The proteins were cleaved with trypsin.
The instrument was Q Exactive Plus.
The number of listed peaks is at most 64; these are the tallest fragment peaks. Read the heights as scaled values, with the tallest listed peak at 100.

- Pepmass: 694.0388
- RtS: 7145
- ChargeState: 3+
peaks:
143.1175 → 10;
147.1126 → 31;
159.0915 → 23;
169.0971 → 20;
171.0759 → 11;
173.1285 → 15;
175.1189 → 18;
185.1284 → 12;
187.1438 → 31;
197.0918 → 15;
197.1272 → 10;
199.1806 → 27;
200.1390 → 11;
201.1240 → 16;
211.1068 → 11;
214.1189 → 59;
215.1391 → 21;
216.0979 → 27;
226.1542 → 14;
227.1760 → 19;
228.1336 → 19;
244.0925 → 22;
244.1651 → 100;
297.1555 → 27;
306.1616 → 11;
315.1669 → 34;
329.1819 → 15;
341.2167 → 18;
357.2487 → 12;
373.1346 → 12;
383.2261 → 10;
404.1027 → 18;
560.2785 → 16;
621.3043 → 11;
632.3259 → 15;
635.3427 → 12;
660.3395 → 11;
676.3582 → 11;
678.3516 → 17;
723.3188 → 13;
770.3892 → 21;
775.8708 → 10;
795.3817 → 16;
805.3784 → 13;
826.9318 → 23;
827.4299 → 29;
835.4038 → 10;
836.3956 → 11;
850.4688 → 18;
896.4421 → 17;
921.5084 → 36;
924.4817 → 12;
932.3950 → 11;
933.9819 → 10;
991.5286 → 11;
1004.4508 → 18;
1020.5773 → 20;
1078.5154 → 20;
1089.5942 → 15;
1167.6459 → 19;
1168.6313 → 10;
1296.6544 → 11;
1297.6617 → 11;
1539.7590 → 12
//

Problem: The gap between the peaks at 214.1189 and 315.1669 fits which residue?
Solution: The interval measures 101.0480 and matches threonine (T), residue mass 101.0477.

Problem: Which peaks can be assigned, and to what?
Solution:
y1	147.11
y2	244.17
y3	357.25
y5	635.34
y7	850.47
y8	921.51
y9	1020.58
y10	1167.65
y13	1539.76
y13 2+	770.39
y14 2+	826.93
y16 2+	933.98
b2	214.12
b3	315.17
y2-H2O	226.15
b2-NH3	197.09
b3-H2O	297.16
b8-NH3	896.44
int NTI	329.18
int ILN	341.22
int NEE	373.13
y14 2+ 13C	827.43

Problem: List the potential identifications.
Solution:
#1 VNTILNEEFVASKDYLPK [0.99]

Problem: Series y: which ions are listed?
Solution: y1, y2, y3, y5, y7, y8, y9, y10, y13, y14 and y16.

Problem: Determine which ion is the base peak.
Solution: The ion y2 accounts for m/z 244.1651: the last 2 residues (PK), charge 1+.